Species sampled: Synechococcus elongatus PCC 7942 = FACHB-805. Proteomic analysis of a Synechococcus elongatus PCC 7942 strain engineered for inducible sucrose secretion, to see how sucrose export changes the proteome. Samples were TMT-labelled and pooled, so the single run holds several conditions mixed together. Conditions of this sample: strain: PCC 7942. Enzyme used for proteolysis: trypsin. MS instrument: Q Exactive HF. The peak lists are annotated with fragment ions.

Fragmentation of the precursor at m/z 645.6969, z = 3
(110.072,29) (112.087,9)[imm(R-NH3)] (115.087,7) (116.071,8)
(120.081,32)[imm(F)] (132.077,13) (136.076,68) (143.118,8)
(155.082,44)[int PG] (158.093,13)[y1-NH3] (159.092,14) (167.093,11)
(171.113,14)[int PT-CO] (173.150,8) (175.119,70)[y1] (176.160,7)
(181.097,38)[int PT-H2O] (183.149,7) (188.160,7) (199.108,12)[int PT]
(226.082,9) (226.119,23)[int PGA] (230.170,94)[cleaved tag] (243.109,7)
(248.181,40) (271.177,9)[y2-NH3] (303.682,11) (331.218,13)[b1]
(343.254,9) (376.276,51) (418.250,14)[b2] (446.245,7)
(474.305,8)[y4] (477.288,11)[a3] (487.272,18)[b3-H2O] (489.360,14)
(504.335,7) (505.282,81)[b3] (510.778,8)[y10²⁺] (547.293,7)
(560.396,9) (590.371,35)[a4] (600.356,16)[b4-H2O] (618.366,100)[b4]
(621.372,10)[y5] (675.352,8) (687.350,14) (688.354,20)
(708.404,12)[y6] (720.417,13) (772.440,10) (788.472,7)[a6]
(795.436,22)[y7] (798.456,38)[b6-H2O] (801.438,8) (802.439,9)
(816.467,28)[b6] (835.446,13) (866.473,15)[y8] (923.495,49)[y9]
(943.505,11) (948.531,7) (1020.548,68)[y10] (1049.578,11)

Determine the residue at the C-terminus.
Arginine, i.e. R.

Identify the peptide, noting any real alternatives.
- (tmt)-TSSIPTVPGASSFSVLR (near certain, 99%)